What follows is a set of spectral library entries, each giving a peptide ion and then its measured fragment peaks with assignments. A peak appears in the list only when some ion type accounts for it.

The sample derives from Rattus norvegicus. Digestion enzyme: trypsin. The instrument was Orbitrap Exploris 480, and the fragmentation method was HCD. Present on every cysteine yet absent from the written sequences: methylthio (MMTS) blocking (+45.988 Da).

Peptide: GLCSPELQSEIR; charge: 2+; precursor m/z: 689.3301
mz[143.118]=44 <a2>
mz[171.113]=36 <b2>
mz[175.119]=24 <y1>
mz[320.112]=14 <b3>
mz[486.261]=44 <y8^2>
mz[504.281]=12 <y4>
mz[632.338]=16 <y5>
mz[745.420]=21 <y6>
mz[874.464]=20 <y7>
mz[971.516]=100 <y8>
mz[1058.547]=27 <y9>
mz[1207.545]=26 <y10>
Match probability: 0.99

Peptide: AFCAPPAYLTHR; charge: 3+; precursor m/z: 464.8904
mz[110.071]=3 <immonium H>
mz[120.081]=80 <immonium F>
mz[136.076]=28 <immonium Y>
mz[141.102]=9 <internal AP-CO>
mz[169.097]=9 <internal AP>
mz[175.116]=7 <y1>
mz[187.144]=4 <internal LT-CO>
mz[191.118]=58 <a2>
mz[193.046]=6 <internal CA-CO>
mz[195.114]=2 <internal PP>
mz[197.129]=6 <internal LT-H2O>
mz[215.140]=3 <internal LT>
mz[219.113]=19 <b2>
mz[221.042]=4 <internal CA>
mz[266.151]=4 <internal APP>
mz[312.174]=2 <y2>
mz[332.160]=2 <internal PAY>
mz[368.111]=4 <b3>
mz[413.226]=5 <y3>
mz[420.730]=2 <y7-NH3^2>
mz[429.235]=25 <y7^2>
mz[469.257]=2 <y8-NH3^2>
mz[477.761]=100 <y8^2>
mz[526.311]=7 <y4>
mz[689.370]=12 <y5>
mz[760.409]=11 <y6>
mz[840.444]=3 <y7-NH3>
mz[857.461]=43 <y7>
mz[954.510]=9 <y8>
Match probability: 0.99